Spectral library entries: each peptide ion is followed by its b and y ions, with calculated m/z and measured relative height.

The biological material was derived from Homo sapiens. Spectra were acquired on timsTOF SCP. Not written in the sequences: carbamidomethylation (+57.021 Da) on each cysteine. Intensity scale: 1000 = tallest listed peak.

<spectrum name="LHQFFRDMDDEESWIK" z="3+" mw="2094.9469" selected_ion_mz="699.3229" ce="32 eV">
<msms>
  <ion moz="379.209" int="798" annotation="b3"/>
  <ion moz="446.276" int="647" annotation="y3"/>
  <ion moz="533.308" int="521" annotation="y4"/>
  <ion moz="662.351" int="403" annotation="y5"/>
  <ion moz="791.393" int="664" annotation="y6"/>
  <ion moz="859.380" int="697" annotation="y13^2+"/>
  <ion moz="906.420" int="1000" annotation="y7"/>
  <ion moz="923.409" int="874" annotation="y14^2+"/>
  <ion moz="1152.488" int="92" annotation="y9"/>
</msms>
</spectrum>

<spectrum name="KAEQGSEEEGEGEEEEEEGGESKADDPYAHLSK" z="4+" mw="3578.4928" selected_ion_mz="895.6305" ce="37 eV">
<msms>
  <ion moz="408.224" int="667" annotation="y7^2+"/>
  <ion moz="430.193" int="1000" annotation="b8^2+"/>
  <ion moz="457.241" int="345" annotation="b4"/>
  <ion moz="465.738" int="747" annotation="y8^2+"/>
  <ion moz="494.715" int="712" annotation="b9^2+"/>
  <ion moz="523.225" int="805" annotation="b10^2+"/>
  <ion moz="555.325" int="724" annotation="y5"/>
  <ion moz="587.747" int="822" annotation="b11^2+"/>
  <ion moz="601.294" int="437" annotation="b6"/>
  <ion moz="616.257" int="598" annotation="b12^2+"/>
  <ion moz="680.779" int="293" annotation="b13^2+"/>
  <ion moz="730.337" int="655" annotation="b7"/>
  <ion moz="745.300" int="925" annotation="b14^2+"/>
  <ion moz="787.876" int="356" annotation="y15^2+"/>
  <ion moz="809.821" int="517" annotation="b15^2+"/>
  <ion moz="815.441" int="259" annotation="y7"/>
  <ion moz="859.379" int="333" annotation="b8"/>
  <ion moz="874.342" int="615" annotation="b16^2+"/>
  <ion moz="916.919" int="759" annotation="y17^2+"/>
  <ion moz="930.468" int="649" annotation="y8"/>
  <ion moz="981.440" int="609" annotation="y18^2+"/>
  <ion moz="988.422" int="224" annotation="b9"/>
  <ion moz="1045.443" int="379" annotation="b10"/>
  <ion moz="1045.961" int="517" annotation="y19^2+"/>
  <ion moz="1110.482" int="632" annotation="y20^2+"/>
  <ion moz="1174.486" int="241" annotation="b11"/>
  <ion moz="1175.004" int="512" annotation="y21^2+"/>
  <ion moz="1203.514" int="851" annotation="y22^2+"/>
  <ion moz="1296.546" int="419" annotation="y24^2+"/>
  <ion moz="1360.550" int="374" annotation="b13"/>
  <ion moz="1383.037" int="52" annotation="b26^2+"/>
</msms>
</spectrum>

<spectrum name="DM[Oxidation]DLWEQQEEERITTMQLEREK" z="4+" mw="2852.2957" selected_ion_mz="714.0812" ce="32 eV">
<msms>
  <ion moz="378.097" int="1000" annotation="b3"/>
  <ion moz="432.257" int="613" annotation="y3"/>
  <ion moz="491.181" int="586" annotation="b4"/>
  <ion moz="561.299" int="473" annotation="y4"/>
  <ion moz="674.383" int="854" annotation="y5"/>
  <ion moz="677.260" int="573" annotation="b5"/>
  <ion moz="702.885" int="300" annotation="y11^2+"/>
  <ion moz="767.406" int="887" annotation="y12^2+"/>
  <ion moz="802.442" int="133" annotation="y6"/>
  <ion moz="803.328" int="487" annotation="b12^2+"/>
  <ion moz="831.928" int="727" annotation="y13^2+"/>
  <ion moz="896.449" int="507" annotation="y14^2+"/>
  <ion moz="960.478" int="586" annotation="y15^2+"/>
  <ion moz="1024.507" int="373" annotation="y16^2+"/>
  <ion moz="1089.029" int="827" annotation="y17^2+"/>
</msms>
</spectrum>

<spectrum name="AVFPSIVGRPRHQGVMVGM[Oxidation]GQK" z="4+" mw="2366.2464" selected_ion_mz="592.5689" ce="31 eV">
<msms>
  <ion moz="318.181" int="578" annotation="b3"/>
  <ion moz="332.193" int="559" annotation="y3"/>
  <ion moz="536.250" int="428" annotation="y5"/>
  <ion moz="635.318" int="578" annotation="y6"/>
  <ion moz="672.337" int="1000" annotation="y12^2+"/>
  <ion moz="714.419" int="472" annotation="b7"/>
  <ion moz="865.427" int="460" annotation="y8"/>
  <ion moz="876.959" int="546" annotation="y16^2+"/>
</msms>
</spectrum>

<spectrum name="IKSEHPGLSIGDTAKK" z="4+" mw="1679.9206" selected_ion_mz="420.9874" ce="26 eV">
<msms>
  <ion moz="275.208" int="678" annotation="y2"/>
  <ion moz="281.663" int="452" annotation="y5^2+"/>
  <ion moz="346.245" int="319" annotation="y3"/>
  <ion moz="366.716" int="465" annotation="y7^2+"/>
  <ion moz="375.201" int="326" annotation="b7^2+"/>
  <ion moz="431.743" int="292" annotation="b8^2+"/>
  <ion moz="447.293" int="179" annotation="y4"/>
  <ion moz="458.261" int="223" annotation="b4"/>
  <ion moz="466.774" int="309" annotation="y9^2+"/>
  <ion moz="475.259" int="296" annotation="b9^2+"/>
  <ion moz="495.285" int="239" annotation="y10^2+"/>
  <ion moz="543.811" int="492" annotation="y11^2+"/>
  <ion moz="560.311" int="309" annotation="b11^2+"/>
  <ion moz="562.320" int="150" annotation="y5"/>
  <ion moz="595.320" int="761" annotation="b5"/>
  <ion moz="612.341" int="598" annotation="y12^2+"/>
  <ion moz="617.825" int="289" annotation="b12^2+"/>
  <ion moz="619.341" int="1000" annotation="y6"/>
  <ion moz="676.862" int="389" annotation="y13^2+"/>
  <ion moz="692.373" int="199" annotation="b6"/>
  <ion moz="732.425" int="173" annotation="y7"/>
  <ion moz="749.394" int="246" annotation="b7"/>
  <ion moz="784.426" int="239" annotation="y15^2+"/>
  <ion moz="819.457" int="542" annotation="y8"/>
  <ion moz="862.478" int="355" annotation="b8"/>
  <ion moz="932.541" int="63" annotation="y9"/>
  <ion moz="949.510" int="73" annotation="b9"/>
  <ion moz="989.563" int="419" annotation="y10"/>
  <ion moz="1086.615" int="143" annotation="y11"/>
</msms>
</spectrum>

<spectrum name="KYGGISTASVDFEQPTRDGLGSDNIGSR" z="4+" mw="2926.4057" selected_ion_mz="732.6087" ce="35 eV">
<msms>
  <ion moz="262.151" int="956" annotation="y2"/>
  <ion moz="319.172" int="348" annotation="y3"/>
  <ion moz="374.683" int="773" annotation="y7^2+"/>
  <ion moz="406.208" int="1000" annotation="b4"/>
  <ion moz="432.257" int="680" annotation="y4"/>
  <ion moz="519.293" int="525" annotation="b5"/>
  <ion moz="546.299" int="702" annotation="y5"/>
  <ion moz="606.325" int="718" annotation="b6"/>
  <ion moz="661.326" int="326" annotation="y6"/>
  <ion moz="707.372" int="470" annotation="b7"/>
  <ion moz="722.861" int="878" annotation="y14^2+"/>
  <ion moz="748.358" int="437" annotation="y7"/>
  <ion moz="778.409" int="464" annotation="b8"/>
  <ion moz="786.890" int="602" annotation="y15^2+"/>
  <ion moz="805.380" int="282" annotation="y8"/>
  <ion moz="851.411" int="580" annotation="y16^2+"/>
  <ion moz="865.441" int="508" annotation="b9"/>
  <ion moz="924.945" int="536" annotation="y17^2+"/>
  <ion moz="964.510" int="271" annotation="b10"/>
  <ion moz="982.459" int="552" annotation="y18^2+"/>
  <ion moz="1031.993" int="503" annotation="y19^2+"/>
  <ion moz="1062.024" int="332" annotation="b20^2+"/>
  <ion moz="1075.509" int="657" annotation="y20^2+"/>
  <ion moz="1079.537" int="486" annotation="b11"/>
  <ion moz="1090.512" int="282" annotation="y11"/>
  <ion moz="1090.535" int="458" annotation="b21^2+"/>
</msms>
</spectrum>

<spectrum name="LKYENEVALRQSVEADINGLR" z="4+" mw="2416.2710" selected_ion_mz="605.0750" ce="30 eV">
<msms>
  <ion moz="242.186" int="643" annotation="b2"/>
  <ion moz="286.679" int="710" annotation="y5^2+"/>
  <ion moz="288.203" int="444" annotation="y2"/>
  <ion moz="345.224" int="1000" annotation="y3"/>
  <ion moz="379.711" int="493" annotation="y7^2+"/>
  <ion moz="389.193" int="459" annotation="b6^2+"/>
  <ion moz="405.250" int="401" annotation="b3"/>
  <ion moz="459.267" int="898" annotation="y4"/>
  <ion moz="534.292" int="179" annotation="b4"/>
  <ion moz="572.352" int="343" annotation="y5"/>
  <ion moz="601.312" int="377" annotation="y11^2+"/>
  <ion moz="608.838" int="551" annotation="b10^2+"/>
  <ion moz="648.335" int="53" annotation="b5"/>
  <ion moz="672.867" int="507" annotation="b11^2+"/>
  <ion moz="679.363" int="333" annotation="y12^2+"/>
  <ion moz="687.378" int="937" annotation="y6"/>
  <ion moz="716.383" int="435" annotation="b12^2+"/>
  <ion moz="735.905" int="522" annotation="y13^2+"/>
  <ion moz="758.416" int="710" annotation="y7"/>
  <ion moz="765.917" int="710" annotation="b13^2+"/>
  <ion moz="771.423" int="676" annotation="y14^2+"/>
  <ion moz="777.378" int="444" annotation="b6"/>
  <ion moz="820.958" int="604" annotation="y15^2+"/>
  <ion moz="830.439" int="435" annotation="b14^2+"/>
  <ion moz="865.957" int="522" annotation="b15^2+"/>
  <ion moz="876.446" int="329" annotation="b7"/>
  <ion moz="885.479" int="546" annotation="y16^2+"/>
  <ion moz="887.458" int="357" annotation="y8"/>
  <ion moz="923.471" int="599" annotation="b16^2+"/>
  <ion moz="947.483" int="285" annotation="b8"/>
  <ion moz="980.013" int="377" annotation="b17^2+"/>
  <ion moz="1060.567" int="246" annotation="b9"/>
</msms>
</spectrum>

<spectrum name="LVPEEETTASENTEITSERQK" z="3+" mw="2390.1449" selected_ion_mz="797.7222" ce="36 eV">
<msms>
  <ion moz="431.272" int="203" annotation="y3"/>
  <ion moz="560.315" int="332" annotation="y4"/>
  <ion moz="697.340" int="306" annotation="b6"/>
  <ion moz="746.866" int="448" annotation="y13^2+"/>
  <ion moz="748.395" int="310" annotation="y6"/>
  <ion moz="797.389" int="715" annotation="y14^2+"/>
  <ion moz="798.388" int="535" annotation="b7"/>
  <ion moz="847.913" int="578" annotation="y15^2+"/>
  <ion moz="861.479" int="246" annotation="y7"/>
  <ion moz="899.436" int="164" annotation="b8"/>
  <ion moz="912.435" int="358" annotation="y16^2+"/>
  <ion moz="976.956" int="435" annotation="y17^2+"/>
  <ion moz="990.521" int="267" annotation="y8"/>
  <ion moz="1041.477" int="371" annotation="y18^2+"/>
  <ion moz="1090.004" int="1000" annotation="y19^2+"/>
  <ion moz="1492.724" int="39" annotation="y13"/>
</msms>
</spectrum>

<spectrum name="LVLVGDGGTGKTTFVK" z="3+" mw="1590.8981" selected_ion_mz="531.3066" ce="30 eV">
<msms>
  <ion moz="326.244" int="430" annotation="b3"/>
  <ion moz="441.258" int="1000" annotation="y8^2+"/>
  <ion moz="555.793" int="490" annotation="y11^2+"/>
  <ion moz="584.304" int="801" annotation="y12^2+"/>
  <ion moz="595.345" int="530" annotation="y5"/>
  <ion moz="633.838" int="987" annotation="y13^2+"/>
  <ion moz="690.380" int="749" annotation="y14^2+"/>
  <ion moz="780.461" int="258" annotation="y7"/>
  <ion moz="881.509" int="139" annotation="y8"/>
  <ion moz="938.531" int="437" annotation="y9"/>
  <ion moz="1167.600" int="258" annotation="y12"/>
</msms>
</spectrum>